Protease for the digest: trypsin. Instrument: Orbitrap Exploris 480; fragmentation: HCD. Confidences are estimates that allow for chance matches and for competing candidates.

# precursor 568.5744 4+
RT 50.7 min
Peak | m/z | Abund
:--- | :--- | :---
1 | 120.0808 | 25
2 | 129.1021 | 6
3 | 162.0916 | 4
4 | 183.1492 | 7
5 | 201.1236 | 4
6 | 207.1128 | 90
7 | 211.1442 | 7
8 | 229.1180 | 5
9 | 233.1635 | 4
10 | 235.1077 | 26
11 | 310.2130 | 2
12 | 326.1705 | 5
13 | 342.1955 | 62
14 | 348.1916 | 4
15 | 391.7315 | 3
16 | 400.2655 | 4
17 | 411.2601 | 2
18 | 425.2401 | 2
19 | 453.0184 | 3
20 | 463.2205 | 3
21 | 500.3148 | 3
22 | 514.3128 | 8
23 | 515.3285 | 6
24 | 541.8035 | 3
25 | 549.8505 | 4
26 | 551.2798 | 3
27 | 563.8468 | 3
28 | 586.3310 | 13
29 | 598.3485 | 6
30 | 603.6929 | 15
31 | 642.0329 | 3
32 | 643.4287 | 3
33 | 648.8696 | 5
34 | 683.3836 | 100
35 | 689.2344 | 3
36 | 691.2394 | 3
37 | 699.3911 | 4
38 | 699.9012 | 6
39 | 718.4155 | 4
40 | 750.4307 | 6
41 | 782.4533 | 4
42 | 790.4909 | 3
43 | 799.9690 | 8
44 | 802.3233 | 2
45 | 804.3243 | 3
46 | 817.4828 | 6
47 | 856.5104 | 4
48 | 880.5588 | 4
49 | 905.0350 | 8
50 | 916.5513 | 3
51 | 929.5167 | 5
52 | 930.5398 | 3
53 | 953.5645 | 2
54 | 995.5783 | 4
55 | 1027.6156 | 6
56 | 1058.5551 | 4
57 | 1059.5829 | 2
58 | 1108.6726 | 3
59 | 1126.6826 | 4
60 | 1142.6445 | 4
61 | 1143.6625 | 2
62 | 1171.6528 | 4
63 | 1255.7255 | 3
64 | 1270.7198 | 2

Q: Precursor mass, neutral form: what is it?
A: It comes to 2270.268 Da, via (m/z − 1.00728) × 4.

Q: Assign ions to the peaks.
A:
683.3836: y6
207.1128: a2
342.1955: y6(2+)
235.1077: b2
120.0808: Imm-F
603.6929: y16(3+)
586.3310: y5
799.9690: y14(2+)
905.0350: y16(2+)
183.1492: internal PI-CO
211.1442: internal PI
699.9012: y12(2+)
598.3485: b11-H2O(2+)
750.4307: y13(2+)
326.1705: internal LDP
929.5167: y8
229.1180: internal LD
782.4533: y7
400.2655: y3
856.5104: y15(2+)
1058.5551: y9
201.1236: internal VT
1171.6528: y10
348.1916: b3
642.0329: y17(3+)
463.2205: b4
391.7315: y7(2+)
310.2130: internal PIV
411.2601: internal PIVT
425.2401: internal DPIV
1270.7198: y11

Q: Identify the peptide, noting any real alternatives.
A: SFLDPIVTKVLEFVPGEKPR
P(correct): 99%

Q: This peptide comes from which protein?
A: ABC transporter related (Amuc_1027, B2UQW8), residues 502 to 521.

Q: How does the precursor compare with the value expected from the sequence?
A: Error in ppm: +0.5 (calculated m/z 568.5741).